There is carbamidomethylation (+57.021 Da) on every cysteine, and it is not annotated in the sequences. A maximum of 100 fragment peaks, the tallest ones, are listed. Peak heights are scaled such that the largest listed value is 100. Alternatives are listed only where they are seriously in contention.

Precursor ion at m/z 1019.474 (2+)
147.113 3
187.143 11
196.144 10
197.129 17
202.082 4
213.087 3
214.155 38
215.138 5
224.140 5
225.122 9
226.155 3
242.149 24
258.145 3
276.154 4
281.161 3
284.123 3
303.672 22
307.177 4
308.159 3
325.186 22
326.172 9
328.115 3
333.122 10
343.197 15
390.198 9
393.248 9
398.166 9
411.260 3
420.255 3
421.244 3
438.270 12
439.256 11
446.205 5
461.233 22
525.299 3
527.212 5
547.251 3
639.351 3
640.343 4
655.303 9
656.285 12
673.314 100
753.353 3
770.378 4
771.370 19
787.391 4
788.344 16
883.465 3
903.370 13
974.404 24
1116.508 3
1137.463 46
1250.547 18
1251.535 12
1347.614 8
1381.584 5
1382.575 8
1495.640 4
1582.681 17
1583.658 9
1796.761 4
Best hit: QITISNMIYADDPDANEK
Assignment confidence: confident
Mods: none; Formula: C86H136N22O33S; Theoretical neutral mass: 2036.9361 Da; Share of listed intensity explained: 83%; Backbone bonds with an ion: 15 of 17; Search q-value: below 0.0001; Neutral mass: 2036.933 Da; Residues whose order the peaks leave open: Q1-I2, P13-D14
Peak labels:
  147.113 y1
  187.143 internal IT-28
  197.129 internal IT-18
  202.082 internal SN
  213.087 internal DP
  214.155 a2
  215.138 internal IT
  224.140 b2-18
  225.122 b2-17
  242.149 b2
  258.145 y2-18
  276.154 y2
  284.123 internal PDA
  325.186 b3-18
  326.172 b3-17
  328.115 internal DDP
  333.122 internal SNM
  343.197 b3
  390.198 y3
  398.166 internal PDAN
  438.270 b4-18
  439.256 b4-17
  446.205 internal ISNM
  461.233 y4
  525.299 b5-18
  527.212 internal PDANE
  639.351 b6-18
  655.303 y6-18
  656.285 y6-17
  673.314 y6
  770.378 b7-18
  771.370 b7-17
  788.344 y7
  883.465 b8-18
  903.370 y8
  974.404 y9
  1137.463 y10
  1250.547 y11
  1347.614 b12-18
  1381.584 y12
  1495.640 y13
  1582.681 y14

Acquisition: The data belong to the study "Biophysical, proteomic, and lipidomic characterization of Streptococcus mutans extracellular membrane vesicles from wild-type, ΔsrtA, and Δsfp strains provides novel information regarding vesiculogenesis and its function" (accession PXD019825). Organism of origin: Streptococcus mutans serotype C. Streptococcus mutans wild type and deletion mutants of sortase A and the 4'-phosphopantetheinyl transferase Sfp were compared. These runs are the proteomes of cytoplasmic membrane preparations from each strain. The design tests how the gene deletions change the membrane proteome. Proteins were proteolysed with trypsin. Which instrument? Q Exactive HF.